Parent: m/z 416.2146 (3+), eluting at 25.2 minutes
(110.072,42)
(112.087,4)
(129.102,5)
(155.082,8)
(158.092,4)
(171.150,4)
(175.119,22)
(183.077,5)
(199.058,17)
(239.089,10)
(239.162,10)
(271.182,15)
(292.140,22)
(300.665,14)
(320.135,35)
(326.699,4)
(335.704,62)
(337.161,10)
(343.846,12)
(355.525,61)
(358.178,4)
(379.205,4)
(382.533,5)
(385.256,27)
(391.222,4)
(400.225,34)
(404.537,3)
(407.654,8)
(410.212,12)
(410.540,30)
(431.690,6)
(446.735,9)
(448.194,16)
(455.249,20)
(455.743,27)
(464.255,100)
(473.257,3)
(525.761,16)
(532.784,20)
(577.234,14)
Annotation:
- y1 +R, 175.12
- y3 +PI, 385.26
- y4++ +R, 271.18
- y5++ +E, 335.70
- y6++ +E, 400.23
- y7++ +Q, 464.26
- y8++ +H, 532.78
- y8+++, 355.53
- y9+++ +A, 379.21
- b2 +(pyro)-QA, 183.08
- b3 +H, 320.14
- b4 +Q, 448.19
- b5 +E, 577.23
- b7++ +ER, 431.69
- y1-NH3, 158.09
- y5-H2O++, 326.70
- y6-H2O++, 391.22
- y7-H2O++, 455.25
- y7-NH3++, 455.74
- a2, 155.08
- a3, 292.14
- prec-H2O+++, 410.21
- prec-NH3+++, 410.54
- AHQ internal, 337.16
- H immonium, 110.07
- R-NH3 immonium, 112.09
Candidate sequences:
1) (pyro)-QAHQEERPIR: 99%
Modifications: cyclisation to pyroglutamate on the N-terminus; Monoisotopic mass: 1245.6214 Da; Error: +0.4 ppm; Share of listed intensity explained: 84%; Bonds covered: 8 of 9; Organism: Homo sapiens; Measured neutral mass: 1245.622 Da

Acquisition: The sample originates from Homo sapiens. Fragmentation: HCD.